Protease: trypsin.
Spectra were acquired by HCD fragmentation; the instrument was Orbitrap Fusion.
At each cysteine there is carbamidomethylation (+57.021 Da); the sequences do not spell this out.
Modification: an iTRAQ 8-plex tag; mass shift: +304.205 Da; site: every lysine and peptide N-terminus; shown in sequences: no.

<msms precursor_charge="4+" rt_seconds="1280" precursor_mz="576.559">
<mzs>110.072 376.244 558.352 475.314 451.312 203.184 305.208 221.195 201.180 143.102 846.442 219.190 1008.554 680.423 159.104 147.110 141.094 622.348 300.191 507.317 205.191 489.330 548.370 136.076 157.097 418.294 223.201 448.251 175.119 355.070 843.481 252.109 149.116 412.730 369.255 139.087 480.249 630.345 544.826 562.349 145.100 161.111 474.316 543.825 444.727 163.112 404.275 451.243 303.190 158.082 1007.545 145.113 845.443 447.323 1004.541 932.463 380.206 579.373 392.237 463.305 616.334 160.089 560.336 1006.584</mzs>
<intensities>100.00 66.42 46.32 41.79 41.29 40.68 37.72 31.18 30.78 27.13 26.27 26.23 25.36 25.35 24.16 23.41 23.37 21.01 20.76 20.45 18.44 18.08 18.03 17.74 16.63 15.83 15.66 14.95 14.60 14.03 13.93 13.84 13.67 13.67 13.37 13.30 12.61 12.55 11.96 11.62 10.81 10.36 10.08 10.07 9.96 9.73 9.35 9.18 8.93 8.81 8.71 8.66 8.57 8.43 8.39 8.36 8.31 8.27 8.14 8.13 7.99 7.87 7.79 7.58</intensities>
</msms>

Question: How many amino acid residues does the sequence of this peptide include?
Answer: It has 14 residues.

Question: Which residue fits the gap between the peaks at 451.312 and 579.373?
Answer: The observed gap, 128.061, agrees with the residue mass of glutamine (Q), 128.059.

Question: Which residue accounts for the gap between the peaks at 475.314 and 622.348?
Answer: The gap amounts to 147.034; the matching residue is methionine (M) with oxidation at residue mass 147.035.

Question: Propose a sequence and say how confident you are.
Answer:
- AVM[Oxidation]HEALHNHYTQK	99%

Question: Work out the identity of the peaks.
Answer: y1+ +K (451.31), y2+ +Q (579.37), y3+ +T (680.42), y4+ +Y (843.48), y7++ +HNH (616.33), b1+ +A (376.24), b2+ +V (475.31), b3+ +M[Oxidation] (622.35), b4++ +H (380.21), b5++ +E (444.73), b6++ +A (480.25), y2-NH3+ (562.35), b3-CH4SO+ (558.35), a2+ (447.32), H immonium (110.07), Y immonium (136.08), tag ion (305.21)

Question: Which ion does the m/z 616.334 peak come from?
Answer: The annotation at m/z 616.334 is y7++, which stands for the last 7 residues (HNHYTQK), charge 2+.